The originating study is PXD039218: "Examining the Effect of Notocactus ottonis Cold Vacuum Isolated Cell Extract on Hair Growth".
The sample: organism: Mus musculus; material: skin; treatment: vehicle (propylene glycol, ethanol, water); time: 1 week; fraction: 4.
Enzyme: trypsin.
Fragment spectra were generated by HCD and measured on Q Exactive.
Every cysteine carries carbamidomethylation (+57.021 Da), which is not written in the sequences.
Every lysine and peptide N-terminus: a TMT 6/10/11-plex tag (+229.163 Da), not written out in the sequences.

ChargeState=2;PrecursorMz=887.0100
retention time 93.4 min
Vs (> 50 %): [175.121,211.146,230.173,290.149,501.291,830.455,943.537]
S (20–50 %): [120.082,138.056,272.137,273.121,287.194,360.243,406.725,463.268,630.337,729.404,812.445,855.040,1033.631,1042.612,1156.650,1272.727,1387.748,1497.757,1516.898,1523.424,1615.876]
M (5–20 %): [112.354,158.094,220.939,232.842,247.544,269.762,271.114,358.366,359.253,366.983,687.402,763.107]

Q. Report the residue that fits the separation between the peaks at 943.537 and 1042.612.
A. gap=99.075; residue=valine (V); residue mass=99.068

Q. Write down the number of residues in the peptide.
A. A total of 14 residues.

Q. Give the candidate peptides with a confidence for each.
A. GVDEVTIVNILTN[+0.9840]R, probability 0.99

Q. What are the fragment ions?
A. 158.094: y1-17, 175.121: y1, 230.173: whole tag, 272.137: y2-18, 273.121: y2-17, 287.194: b1, 290.149: y2, 501.291: b3, 630.337: b4, 729.404: b5, 812.445: b6-18, 830.455: b6, 943.537: b7, 1042.612: b8, 1156.650: b9, 1272.727: y11, 1387.748: y12

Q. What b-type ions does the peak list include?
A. b1, b3, b4, b5, b6, b7, b8 and b9.

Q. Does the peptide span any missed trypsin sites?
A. None present.

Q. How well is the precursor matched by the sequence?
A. Using the theoretical m/z of 887.0014, one obtains an error of +9.7 ppm.

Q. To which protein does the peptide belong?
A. Annexin A2 (Anxa2, P07356, Mus musculus), residues 50 to 63.